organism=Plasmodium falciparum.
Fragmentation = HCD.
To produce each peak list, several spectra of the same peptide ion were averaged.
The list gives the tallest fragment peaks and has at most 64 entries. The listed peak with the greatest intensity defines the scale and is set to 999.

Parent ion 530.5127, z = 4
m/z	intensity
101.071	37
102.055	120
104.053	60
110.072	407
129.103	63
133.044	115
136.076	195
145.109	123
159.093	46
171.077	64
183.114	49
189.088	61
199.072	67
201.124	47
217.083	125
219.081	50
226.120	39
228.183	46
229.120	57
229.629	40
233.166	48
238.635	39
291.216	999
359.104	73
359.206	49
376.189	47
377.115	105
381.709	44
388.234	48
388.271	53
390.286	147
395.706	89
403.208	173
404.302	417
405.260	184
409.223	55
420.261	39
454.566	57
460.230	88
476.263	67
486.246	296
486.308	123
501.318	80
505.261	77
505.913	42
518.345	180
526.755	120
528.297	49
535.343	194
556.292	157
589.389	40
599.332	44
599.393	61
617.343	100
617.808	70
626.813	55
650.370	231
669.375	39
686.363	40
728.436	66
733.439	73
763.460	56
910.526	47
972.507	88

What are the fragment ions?
291.216 = y1 +K(itraq4); 404.302 = y2 +L; 535.343 = y3 +M; 650.370 = y4 +D; 763.460 = y5 +I; 910.526 = y6 +F; 403.208 = b3 +(itraq4)-GSN; 617.343 = b5 +TI; 486.246 = b4-18; 599.332 = b5-18; 686.363 = b6-18; 359.104 = internal-SEC(cam)-18; 376.189 = internal-FID; 377.115 = internal-SEC(cam); 102.055 = E immonium; 104.053 = M immonium; 133.044 = C(cam) immonium; 145.109 = tag ion

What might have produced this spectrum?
{"(itraq4)-GSNTISEC(cam)SEFIDMLK(itraq4)": "99%"}